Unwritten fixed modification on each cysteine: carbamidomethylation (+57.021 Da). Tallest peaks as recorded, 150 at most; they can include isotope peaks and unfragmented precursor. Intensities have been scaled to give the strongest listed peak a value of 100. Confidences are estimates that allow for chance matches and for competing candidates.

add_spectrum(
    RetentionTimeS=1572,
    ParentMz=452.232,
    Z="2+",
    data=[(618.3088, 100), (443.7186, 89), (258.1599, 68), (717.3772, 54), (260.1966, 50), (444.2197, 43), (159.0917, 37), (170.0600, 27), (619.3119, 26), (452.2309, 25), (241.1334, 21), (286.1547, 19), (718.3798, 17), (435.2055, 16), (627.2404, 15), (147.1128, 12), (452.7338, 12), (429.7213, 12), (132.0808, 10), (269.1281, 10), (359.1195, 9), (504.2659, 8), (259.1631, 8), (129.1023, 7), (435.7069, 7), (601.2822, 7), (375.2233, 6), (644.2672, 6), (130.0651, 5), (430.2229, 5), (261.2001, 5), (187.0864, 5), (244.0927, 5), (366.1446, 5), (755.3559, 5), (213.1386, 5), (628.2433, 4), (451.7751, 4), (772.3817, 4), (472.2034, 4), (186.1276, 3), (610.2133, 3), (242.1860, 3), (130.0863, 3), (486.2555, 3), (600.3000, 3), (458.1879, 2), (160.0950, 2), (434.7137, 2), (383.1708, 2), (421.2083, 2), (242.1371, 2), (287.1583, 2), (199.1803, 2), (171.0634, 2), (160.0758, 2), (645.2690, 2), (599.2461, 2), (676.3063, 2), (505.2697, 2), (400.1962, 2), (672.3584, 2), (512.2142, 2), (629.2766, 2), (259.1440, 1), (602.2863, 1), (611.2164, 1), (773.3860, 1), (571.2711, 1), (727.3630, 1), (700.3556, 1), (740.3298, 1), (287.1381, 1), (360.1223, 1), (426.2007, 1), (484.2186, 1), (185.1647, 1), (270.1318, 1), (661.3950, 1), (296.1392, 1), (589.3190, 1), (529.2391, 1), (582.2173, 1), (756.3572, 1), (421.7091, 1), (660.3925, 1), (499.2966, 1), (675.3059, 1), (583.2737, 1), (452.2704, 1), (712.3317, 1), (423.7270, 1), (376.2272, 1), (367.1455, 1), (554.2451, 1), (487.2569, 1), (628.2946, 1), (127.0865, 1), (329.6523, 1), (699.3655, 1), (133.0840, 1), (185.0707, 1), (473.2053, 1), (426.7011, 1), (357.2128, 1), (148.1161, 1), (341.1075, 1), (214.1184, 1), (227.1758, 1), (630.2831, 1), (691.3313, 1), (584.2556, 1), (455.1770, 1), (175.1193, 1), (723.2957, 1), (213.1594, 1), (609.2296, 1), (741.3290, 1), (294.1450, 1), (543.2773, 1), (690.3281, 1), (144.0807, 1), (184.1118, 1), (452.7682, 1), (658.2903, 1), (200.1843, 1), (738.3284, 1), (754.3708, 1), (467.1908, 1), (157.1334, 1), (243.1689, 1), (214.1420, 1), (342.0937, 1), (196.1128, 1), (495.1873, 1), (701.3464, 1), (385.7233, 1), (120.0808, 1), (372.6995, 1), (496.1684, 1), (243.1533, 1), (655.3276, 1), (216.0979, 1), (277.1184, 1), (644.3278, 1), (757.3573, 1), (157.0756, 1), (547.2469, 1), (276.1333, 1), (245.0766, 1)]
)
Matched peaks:
ion	m/z
y1 +K	147.1128
y2 +L	260.1966
y3 +D	375.2233
y4 +E	504.2659
y5 +N	618.3088
y6 +V	717.3772
b2 +WV	286.1547
b3 +N	400.1962
b4 +E	529.2391
b5 +D	644.2672
y1-H2O	129.1023
y1-NH3	130.0863
y2-H2O	242.1860
y2-NH3	243.1689
y3-H2O	357.2128
y4-H2O	486.2555
y5-H2O	600.3000
y5-NH3	601.2822
y6-H2O	699.3655
y6-NH3	700.3556
b3-NH3	383.1708
b4-NH3	512.2142
b5-NH3	627.2404
b6-NH3	740.3298
a2	258.1599
precursor-NH3++	443.7186
precursor++	452.2309
VN internal	214.1184
NE-CO internal	216.0979
NE internal	244.0927
ED internal	245.0766
NED-H2O internal	341.1075
NED internal	359.1195
VNED internal	458.1879
NEDL internal	472.2034
imm(W)	159.0917
y1 iso1	148.1161
imm(W) iso1	160.0950
a2 iso1	259.1631
y2 iso1	261.2001
b2 iso1	287.1583
NED internal iso1	360.1223
y3 iso1	376.2272
precursor-NH3++ iso1	444.2197
precursor++ iso1	452.7338
NEDL internal iso1	473.2053
y4-H2O iso1	487.2569
y4 iso1	505.2697
y5-NH3 iso1	602.2863
y5 iso1	619.3119
b5-NH3 iso1	628.2433
b5 iso1	645.2690
y6 iso1	718.3798
b6-NH3 iso1	741.3290
Leading candidate: WVNEDLK (very strong, 99%)
Intensity explained: 76%
Backbone bonds with an ion: 6 of 6
Residues whose order the peaks leave open: none

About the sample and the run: Experimental condition: run type: standard. The method of fragmentation was HCD. Material: synthetic peptides.